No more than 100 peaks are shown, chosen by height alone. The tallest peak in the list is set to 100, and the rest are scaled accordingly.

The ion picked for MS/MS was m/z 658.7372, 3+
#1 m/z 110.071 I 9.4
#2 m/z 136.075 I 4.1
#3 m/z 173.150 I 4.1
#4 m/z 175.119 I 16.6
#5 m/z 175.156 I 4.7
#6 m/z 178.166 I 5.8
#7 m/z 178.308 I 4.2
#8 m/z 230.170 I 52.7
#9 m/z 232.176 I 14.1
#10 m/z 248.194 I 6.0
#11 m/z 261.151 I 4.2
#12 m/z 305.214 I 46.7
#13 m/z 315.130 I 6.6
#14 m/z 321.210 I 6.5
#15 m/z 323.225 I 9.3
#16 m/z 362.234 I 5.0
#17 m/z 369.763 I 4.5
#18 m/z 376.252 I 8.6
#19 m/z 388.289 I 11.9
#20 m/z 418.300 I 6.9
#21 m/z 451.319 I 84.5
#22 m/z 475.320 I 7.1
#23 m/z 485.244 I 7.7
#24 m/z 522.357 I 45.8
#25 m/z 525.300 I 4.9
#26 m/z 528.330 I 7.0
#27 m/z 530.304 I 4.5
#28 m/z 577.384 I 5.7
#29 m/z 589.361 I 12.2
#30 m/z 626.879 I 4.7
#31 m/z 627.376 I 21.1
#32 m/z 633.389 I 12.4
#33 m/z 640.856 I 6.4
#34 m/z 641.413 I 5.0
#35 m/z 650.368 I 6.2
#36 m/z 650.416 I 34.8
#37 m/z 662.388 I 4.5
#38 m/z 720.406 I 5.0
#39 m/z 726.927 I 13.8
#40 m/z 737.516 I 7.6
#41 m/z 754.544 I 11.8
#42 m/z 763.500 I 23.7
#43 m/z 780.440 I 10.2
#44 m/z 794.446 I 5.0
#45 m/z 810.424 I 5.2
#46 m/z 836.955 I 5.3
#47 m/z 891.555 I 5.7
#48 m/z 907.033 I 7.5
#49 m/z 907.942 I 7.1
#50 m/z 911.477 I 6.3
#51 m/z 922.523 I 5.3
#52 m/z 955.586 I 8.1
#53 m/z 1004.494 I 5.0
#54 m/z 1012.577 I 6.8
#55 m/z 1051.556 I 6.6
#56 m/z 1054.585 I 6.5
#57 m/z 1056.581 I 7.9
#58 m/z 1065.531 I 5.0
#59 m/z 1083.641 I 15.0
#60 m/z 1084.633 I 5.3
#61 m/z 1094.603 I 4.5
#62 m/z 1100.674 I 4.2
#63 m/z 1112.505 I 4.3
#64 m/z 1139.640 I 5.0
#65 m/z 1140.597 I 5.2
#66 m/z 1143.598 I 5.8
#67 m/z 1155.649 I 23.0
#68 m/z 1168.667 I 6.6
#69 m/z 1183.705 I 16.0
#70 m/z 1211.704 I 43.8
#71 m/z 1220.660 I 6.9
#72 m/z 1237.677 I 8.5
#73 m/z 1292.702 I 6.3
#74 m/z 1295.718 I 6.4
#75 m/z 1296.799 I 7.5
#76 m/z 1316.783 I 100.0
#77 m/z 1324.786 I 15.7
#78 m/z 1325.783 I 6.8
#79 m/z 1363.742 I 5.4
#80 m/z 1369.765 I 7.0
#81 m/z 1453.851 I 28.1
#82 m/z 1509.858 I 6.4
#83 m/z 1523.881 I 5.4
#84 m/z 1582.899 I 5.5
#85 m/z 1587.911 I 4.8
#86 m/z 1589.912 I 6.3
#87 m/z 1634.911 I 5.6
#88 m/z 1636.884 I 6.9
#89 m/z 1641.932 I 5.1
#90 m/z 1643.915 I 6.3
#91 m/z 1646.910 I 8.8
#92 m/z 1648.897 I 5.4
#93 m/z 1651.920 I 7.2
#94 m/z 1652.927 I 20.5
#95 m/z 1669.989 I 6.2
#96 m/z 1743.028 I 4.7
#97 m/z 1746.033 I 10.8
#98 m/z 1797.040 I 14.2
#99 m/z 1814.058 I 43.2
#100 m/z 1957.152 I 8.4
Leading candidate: [+304.2071]-K[+304.2071]W[+31.9898]QQLQAK[+304.2071]
Probability: 0.90
Other contenders: nothing close
Mods: a TMTpro tag on the N-terminus, a TMTpro tag on K1, dioxidation on W2 and a TMTpro tag on K8 | Calculated mass: 1973.1880 Da | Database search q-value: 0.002 | Precursor neutral mass: 1973.190 Da
Fragment assignments: 305.214 -> cleaved tag; 451.319 -> y(1); 522.357 -> y(2); 633.389 -> y(3)-NH3; 650.416 -> y(3); 726.927 -> b(6)++; 737.516 -> b(1); 763.500 -> y(4); 891.555 -> y(5); 955.586 -> b(2); 1083.641 -> b(3); 1183.705 -> a(4); 1211.704 -> b(4); 1220.660 -> y(7)-NH3; 1237.677 -> y(7); 1296.799 -> a(5); 1324.786 -> b(5); 1325.783 -> b(5) iso1; 1523.881 -> b(7)

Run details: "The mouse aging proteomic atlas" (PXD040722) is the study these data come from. The sample was obtained from Mus musculus. Recorded for this sample: strain: C57BL/6J; genotype: wild type; mixed in run: ages 6, 15, 24 and 30 months. Digestion of the proteins employed trypsin. The mass spectrometer used for acquisition was Orbitrap Fusion Lumos.